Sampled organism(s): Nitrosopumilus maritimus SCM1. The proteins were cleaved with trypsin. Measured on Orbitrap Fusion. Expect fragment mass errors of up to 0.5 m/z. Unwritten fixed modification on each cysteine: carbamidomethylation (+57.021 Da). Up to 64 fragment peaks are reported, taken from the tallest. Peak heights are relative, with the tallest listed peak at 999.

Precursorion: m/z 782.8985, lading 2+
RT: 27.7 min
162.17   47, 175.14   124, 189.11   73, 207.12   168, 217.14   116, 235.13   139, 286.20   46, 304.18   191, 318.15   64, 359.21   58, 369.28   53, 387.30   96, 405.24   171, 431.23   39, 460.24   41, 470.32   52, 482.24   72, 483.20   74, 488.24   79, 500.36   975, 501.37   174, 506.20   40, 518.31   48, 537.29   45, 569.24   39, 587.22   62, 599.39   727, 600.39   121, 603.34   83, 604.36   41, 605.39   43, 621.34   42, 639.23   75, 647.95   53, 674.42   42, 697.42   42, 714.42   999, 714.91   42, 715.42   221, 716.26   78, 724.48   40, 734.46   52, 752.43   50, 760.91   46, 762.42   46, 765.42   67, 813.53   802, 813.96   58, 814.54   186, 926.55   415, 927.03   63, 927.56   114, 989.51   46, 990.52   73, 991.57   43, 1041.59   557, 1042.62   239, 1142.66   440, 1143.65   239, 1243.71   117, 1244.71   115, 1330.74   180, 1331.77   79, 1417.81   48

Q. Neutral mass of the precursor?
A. By the relation M = (m/z − 1.00728) × 2, M is 1563.782 Da.

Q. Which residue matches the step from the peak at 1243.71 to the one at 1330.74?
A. Here the gap is 87.03, a match for serine (S) with its residue mass of 87.03.

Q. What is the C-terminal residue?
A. Arginine, symbol R.

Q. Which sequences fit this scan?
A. FSSTTDLVDVPVER (99%)

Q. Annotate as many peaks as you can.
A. y6 = 714.42 | y4 = 500.36 | y7 = 813.53 | y5 = 599.39 | y9 = 1041.59 | y10 = 1142.66 | y8 = 926.55 | y10 13C = 1143.65 | y9 13C = 1042.62 | y2 or b3-H2O = 304.18 | y12 = 1330.74 | y4 13C = 501.37 | b4-H2O = 405.24 | a2 = 207.12 | b2 = 235.13 | y1 = 175.14 | y5 13C = 600.39 | y11 = 1243.71 | b2-H2O = 217.14 | y11 13C = 1244.71 | y12 13C = 1331.77 | b6 = 639.23 | y4-NH3 = 483.20 | y4-H2O = 482.24 | b7-H2O = 734.46 | b7 = 752.43 | y13 = 1417.81 | y2-H2O = 286.20 | b6-H2O = 621.34 | y6-NH3 = 697.42 | a7 = 724.48 | b5-H2O = 506.20

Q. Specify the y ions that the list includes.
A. y1, y4, y5, y6, y7, y8, y9, y10, y11, y12 and y13.

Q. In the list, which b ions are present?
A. b2, b6 and b7.

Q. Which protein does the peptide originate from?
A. Uncharacterized protein (Nmar_1546, A9A4Y8), residues 126 to 139.